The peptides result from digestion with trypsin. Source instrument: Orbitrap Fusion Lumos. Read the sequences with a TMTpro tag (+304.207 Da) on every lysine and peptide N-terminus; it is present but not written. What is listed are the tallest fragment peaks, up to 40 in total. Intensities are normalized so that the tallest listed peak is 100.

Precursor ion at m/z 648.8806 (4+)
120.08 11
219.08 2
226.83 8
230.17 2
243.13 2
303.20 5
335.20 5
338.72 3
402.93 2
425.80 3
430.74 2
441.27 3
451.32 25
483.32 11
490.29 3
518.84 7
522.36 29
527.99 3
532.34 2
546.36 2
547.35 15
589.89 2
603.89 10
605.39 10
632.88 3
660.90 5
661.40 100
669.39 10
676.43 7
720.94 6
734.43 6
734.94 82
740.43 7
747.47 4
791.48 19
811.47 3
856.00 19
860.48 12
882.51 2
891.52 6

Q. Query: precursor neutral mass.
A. M = (m/z − 1.00728) × 4 = 2591.493 Da.

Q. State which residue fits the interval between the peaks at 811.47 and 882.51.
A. The gap comes to 71.04. The residue that fits is alanine (A), residue mass 71.04.

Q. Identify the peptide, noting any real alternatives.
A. LKDAGLDFIEAAAM[Oxidation]AK
Confidence: 0.90
Alternatives: nothing close

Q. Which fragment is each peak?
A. 661.40 is b7 2+, 734.94 is b8 2+, 522.36 is y2, 451.32 is y1, 791.48 is b9 2+, 856.00 is b10 2+, 547.35 is b5 2+, 483.32 is b3 2+, 120.08 is Imm-F, 669.39 is y3, 605.39 is y3-CH4SO, 603.89 is b6 2+, 676.43 is y4-CH4SO, 740.43 is y4, 518.84 is b4 2+, 891.52 is b11 2+, 303.20 is y3-CH4SO 2+, 335.20 is y3 2+, 747.47 is y5-CH4SO, 811.47 is y5, 425.80 is b2 2+, 632.88 is precursor-CH4SO 4+, 219.08 is int. AM[Oxidation], 243.13 is int. IE, 882.51 is y6

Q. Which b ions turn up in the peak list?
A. b2, b3, b4, b5, b6, b7, b8, b9, b10 and b11.

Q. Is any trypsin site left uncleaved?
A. The chain stayed uncut after K2, which makes 1.

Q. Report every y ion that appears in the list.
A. y1, y2, y3, y4, y5 and y6.